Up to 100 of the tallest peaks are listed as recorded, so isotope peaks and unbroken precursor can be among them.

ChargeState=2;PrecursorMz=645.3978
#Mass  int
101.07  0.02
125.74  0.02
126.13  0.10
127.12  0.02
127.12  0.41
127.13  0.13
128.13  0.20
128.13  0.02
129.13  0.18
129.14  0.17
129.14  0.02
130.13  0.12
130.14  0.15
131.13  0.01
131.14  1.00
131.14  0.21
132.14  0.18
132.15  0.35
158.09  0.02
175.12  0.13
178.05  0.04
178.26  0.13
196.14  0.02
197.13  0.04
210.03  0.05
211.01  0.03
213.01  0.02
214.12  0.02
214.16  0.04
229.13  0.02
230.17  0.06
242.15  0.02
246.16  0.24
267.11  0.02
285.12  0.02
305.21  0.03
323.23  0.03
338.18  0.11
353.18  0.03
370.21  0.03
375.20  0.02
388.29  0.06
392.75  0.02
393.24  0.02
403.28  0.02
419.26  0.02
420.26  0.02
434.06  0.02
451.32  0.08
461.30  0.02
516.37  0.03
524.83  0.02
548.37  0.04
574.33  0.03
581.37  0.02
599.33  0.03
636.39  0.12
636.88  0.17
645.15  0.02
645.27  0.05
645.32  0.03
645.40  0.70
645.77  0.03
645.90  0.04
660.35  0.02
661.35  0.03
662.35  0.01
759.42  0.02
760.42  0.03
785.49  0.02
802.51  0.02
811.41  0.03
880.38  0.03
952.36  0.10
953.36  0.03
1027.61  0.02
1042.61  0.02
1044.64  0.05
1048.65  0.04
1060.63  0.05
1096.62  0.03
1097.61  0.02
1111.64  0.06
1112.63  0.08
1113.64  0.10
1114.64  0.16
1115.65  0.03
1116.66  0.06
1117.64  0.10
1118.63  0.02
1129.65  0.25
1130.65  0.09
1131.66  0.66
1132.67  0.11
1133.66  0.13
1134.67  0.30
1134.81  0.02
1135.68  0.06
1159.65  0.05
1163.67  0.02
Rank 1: QIQK(+304.21)LEAR (confidence 50%); QLQK(+304.21)LEAR (confidence 50%)
The sequence fits with Ile and with Leu.
Precursor neutral mass: 1288.781 Da
Assignments (best match): y_1 at 175.12, y_2 at 246.16, y_3 at 375.20, y_6 at 1048.65, y_6^2 at 524.83, y_7^2 at 581.37, b_2 at 242.15, b_3 at 370.21, b_4 at 802.51, b_6 at 1044.64, y_1-NH3 at 158.09, y_2-NH3 at 229.13, b_3-NH3 at 353.18, b_4-NH3 at 785.49, b_4-H2O^2 at 392.75, b_4-NH3^2 at 393.24, b_6-NH3 at 1027.61, a_1 at 101.07, a_2 at 214.16, parent-H2O^2 at 636.39, parent-NH3^2 at 636.88, parent^2 at 645.40, tag ion at 305.21, tag reporter at 126.13, tag reporter at 127.12, tag reporter at 127.12, tag reporter at 127.13, tag reporter at 128.13, tag reporter at 128.13, tag reporter at 129.13, tag reporter at 129.14, tag reporter at 129.14, tag reporter at 130.13, tag reporter at 130.14, tag reporter at 131.13, tag reporter at 131.14, tag reporter at 131.14, tag reporter at 132.14, tag reporter at 132.15, parent^2 M+1 at 645.90

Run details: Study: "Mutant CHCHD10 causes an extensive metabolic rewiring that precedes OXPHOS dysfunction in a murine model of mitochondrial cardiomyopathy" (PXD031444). Biological source: Mus musculus. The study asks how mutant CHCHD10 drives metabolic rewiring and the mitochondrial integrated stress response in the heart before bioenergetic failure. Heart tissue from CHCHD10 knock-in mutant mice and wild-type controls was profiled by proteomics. Experimental condition: material: heart. Proteolysis was carried out with trypsin. Instrument: Orbitrap Fusion Lumos; fragmentation: HCD.